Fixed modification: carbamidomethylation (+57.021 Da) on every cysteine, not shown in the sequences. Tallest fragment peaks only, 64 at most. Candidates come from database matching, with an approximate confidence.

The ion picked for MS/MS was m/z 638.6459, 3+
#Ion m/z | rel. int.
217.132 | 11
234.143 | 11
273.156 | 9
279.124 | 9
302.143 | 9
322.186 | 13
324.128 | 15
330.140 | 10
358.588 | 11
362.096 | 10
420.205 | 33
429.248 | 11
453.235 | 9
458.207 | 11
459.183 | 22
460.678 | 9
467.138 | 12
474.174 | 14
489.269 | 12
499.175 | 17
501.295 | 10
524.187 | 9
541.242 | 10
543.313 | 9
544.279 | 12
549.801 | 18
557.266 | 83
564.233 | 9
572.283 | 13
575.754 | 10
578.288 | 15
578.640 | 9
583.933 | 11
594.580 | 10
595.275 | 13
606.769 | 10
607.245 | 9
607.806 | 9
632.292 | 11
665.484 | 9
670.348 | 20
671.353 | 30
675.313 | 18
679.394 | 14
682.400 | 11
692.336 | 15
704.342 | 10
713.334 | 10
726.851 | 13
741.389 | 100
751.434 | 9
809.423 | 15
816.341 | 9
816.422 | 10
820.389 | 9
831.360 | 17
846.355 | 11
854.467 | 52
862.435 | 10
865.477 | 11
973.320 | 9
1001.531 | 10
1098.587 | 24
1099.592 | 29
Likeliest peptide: ISNQEEDPFIAIHADSK, 99%
PTMs: none | Molecular formula: C83H128N22O30 | Precursor mass error: -0.4 ppm | Explained intensity: 47% | Bonds covered: 8 of 16 | Observed mass: 1912.916 Da | Order not fixed by the main ion series: I1-D7, A14-D15, S16-K17
Peak annotations: 234.143 [y2], 322.186 [int AIH], 324.128 [int HAD], 330.140 [int SNQ], 420.205 [y4], 429.248 [int PFIA], 459.183 [int SNQE], 549.801 [y10++], 557.266 [y5], 670.348 [y6], 679.394 [int PFIAIH], 741.389 [y7], 816.341 [b7], 854.467 [y8], 1001.531 [y9], 1098.587 [y10], 1099.592 [y10 iso1]

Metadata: Digestion of the proteins employed trypsin. The experiment used timsTOF Pro as its mass spectrometer.